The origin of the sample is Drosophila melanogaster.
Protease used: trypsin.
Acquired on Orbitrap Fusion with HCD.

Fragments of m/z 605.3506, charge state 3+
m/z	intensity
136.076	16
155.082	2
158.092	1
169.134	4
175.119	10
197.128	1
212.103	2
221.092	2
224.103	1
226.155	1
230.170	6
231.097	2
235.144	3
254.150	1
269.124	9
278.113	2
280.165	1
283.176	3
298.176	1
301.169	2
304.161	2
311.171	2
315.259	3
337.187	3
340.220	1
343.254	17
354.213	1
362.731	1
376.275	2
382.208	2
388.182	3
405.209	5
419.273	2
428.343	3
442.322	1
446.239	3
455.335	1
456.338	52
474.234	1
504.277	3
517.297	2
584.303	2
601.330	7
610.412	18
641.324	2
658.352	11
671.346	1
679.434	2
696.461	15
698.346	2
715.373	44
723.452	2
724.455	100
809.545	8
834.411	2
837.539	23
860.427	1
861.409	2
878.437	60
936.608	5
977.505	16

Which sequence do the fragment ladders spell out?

In neutral form, the 3+ precursor at m/z 605.3506 has a mass of 1813.030 Da.

Stepping through the y ions from the C-terminus, beginning from water plus a proton (19.018):
y1 175.119: +156.101 = R
y2 304.161: +129.042 = E
y3 405.209: +101.048 = T
y4 504.277: +99.068 = V
y5 601.330: +97.053 = P
y6 658.352: +57.022 = G
y7 715.373: +57.021 = G
y8 878.437: +163.064 = Y
y9 977.505: +99.068 = V
MH+ minus the last y ion: 836.53 = a gap, left open

b fragments, read from the N-terminus, starting with one proton (1.007):
b1 343.254: +342.247 = L/I with the terminal +229.16
b2 456.338: +113.084 = L/I
b4 610.412: +154.074 = a mass that would fit G + P
b5 724.455: +114.043 = N
b6 837.539: +113.084 = L/I
b7 936.608: +99.069 = V

Putting the steps together: [TMT6plex]-LL[gap 154.074]NLVYGGPVTER. This is not a full sequence. Read L as L or I.

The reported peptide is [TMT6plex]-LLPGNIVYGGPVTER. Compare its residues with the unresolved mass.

PG accounts for the 154.074 gap (calc. 154.074).
Calculated mass 1813.030 Da; observed 1813.030 Da.

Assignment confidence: high, 99%
Ion assignments:
  175.119 y1
  304.161 y2
  405.209 y3
  504.277 y4
  601.330 y5
  301.169 y5^2+
  658.352 y6
  715.373 y7
  878.437 y8
  977.505 y9
  343.254 b1
  456.338 b2
  610.412 b4
  724.455 b5
  837.539 b6
  936.608 b7
  158.092 y1-NH3
  388.182 y3-NH3
  584.303 y5-NH3
  641.324 y6-NH3
  698.346 y7-NH3
  860.427 y8-H2O
  861.409 y8-NH3
  671.346 y13-NH3^2+
  315.259 a1
  428.343 a2
  696.461 a5
  809.545 a6
  155.082 int(PG)
  169.134 int(PV-CO)
  197.128 int(PV)
  212.103 int(GGP)
  221.092 int(YG)
  231.097 int(TE)
  254.150 int(GPV)
  269.124 int(PGN)
  278.113 int(YGG)
  280.165 int(PVT-H2O)
  298.176 int(PVT)
  311.171 int(GGPV)
  382.208 int(LPGN)
  136.076 imm Y
  230.170 whole tag